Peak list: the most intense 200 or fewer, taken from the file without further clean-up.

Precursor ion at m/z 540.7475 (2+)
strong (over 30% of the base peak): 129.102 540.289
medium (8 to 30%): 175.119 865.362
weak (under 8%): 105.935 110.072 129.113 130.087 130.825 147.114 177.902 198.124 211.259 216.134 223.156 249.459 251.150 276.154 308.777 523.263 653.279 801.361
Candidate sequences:
1. SKPDM[+15.9949]TEEK	0.99
Monoisotopic mass: 1079.4805 Da
Error: -0.0 ppm
Intensity explained: 39%
Bonds covered: 4 of 8
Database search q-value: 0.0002
From protein: Putative NAD(P)H nitroreductase YfhC (yfhC, O31571)
Residues: 80-88
Neutral mass: 1079.480 Da
Fragment assignments: y1-H2O = 129.10 | y1-NH3 = 130.09 | y1 = 147.11 | b2-H2O = 198.12 | b2 = 216.13 | y2 = 276.15 | y5 = 653.28 | y7-CH4SO = 801.36 | y7 = 865.36

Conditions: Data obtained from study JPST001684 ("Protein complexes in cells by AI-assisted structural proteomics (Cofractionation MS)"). Species: Bacillus subtilis subsp. subtilis str. 168. Experimental condition: strain: 168. Digestion enzyme: trypsin. Acquisition instrument: Q Exactive.